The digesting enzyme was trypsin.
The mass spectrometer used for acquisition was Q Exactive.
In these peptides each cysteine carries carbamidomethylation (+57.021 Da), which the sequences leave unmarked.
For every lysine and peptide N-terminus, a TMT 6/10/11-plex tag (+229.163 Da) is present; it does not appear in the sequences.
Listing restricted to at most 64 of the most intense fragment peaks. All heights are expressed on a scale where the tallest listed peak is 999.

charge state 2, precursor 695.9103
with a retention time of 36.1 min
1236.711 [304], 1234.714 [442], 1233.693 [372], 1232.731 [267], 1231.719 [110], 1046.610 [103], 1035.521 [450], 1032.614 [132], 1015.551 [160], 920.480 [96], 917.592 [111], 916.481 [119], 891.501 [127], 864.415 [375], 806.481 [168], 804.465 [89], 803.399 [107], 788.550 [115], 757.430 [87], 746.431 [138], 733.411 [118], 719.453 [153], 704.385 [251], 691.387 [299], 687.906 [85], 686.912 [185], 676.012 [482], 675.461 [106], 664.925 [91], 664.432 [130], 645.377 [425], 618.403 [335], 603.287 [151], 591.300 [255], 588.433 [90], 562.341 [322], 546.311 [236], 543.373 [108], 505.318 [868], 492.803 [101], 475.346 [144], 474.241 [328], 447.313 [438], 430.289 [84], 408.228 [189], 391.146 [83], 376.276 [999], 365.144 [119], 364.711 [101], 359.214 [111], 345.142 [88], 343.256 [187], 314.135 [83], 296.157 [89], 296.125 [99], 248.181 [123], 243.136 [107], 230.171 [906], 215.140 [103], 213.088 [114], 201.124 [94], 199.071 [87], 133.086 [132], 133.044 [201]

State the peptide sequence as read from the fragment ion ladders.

The precursor is at m/z 695.9103, its charge is 2+, and its neutral mass is 1389.806 Da.

y ladder from the C-terminus, baseline water + proton = 19.018:
y1 376.276: +357.258 = K(+229.16)
y2 475.346: +99.070 = V
y3 588.433: +113.087 = L/I
y4 675.461: +87.028 = S
y5 788.550: +113.089 = L/I
y6 917.592: +129.042 = E
y7 1032.614: +115.022 = D
Gap between the last y ion and the whole peptide (MH+): 358.20 = E with the terminal +229.16

Starting from a proton (1.007), the b series reads from the N-terminus:
b1 359.214: +358.207 = E with the terminal +229.16
b2 474.241: +115.027 = D
b3 603.287: +129.046 = E
b5 803.399: +200.112 = a gap consistent with L/I + S, or T + V
b6 916.481: +113.082 = L/I
b7 1015.551: +99.070 = V
Step from the last b ion to MH+ less water: 357.25 = K(+229.16)

So the match is EDELSLVK, and its mass works out to 1389.812 Da. The steps do not tell L from I, so the letters chosen there are not shown by the ladders.

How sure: almost certain
Identified fragments: tag ion (230.171); b_1 (359.214); y_1 (376.276); b_2 (474.241); y_2 (475.346); y_3 (588.433); b_3 (603.287); y_4 (675.461); precursor-H2O(2+) (686.912); y_5 (788.550); b_5 (803.399); b_6 (916.481); y_6 (917.592); b_7 (1015.551); y_7 (1032.614)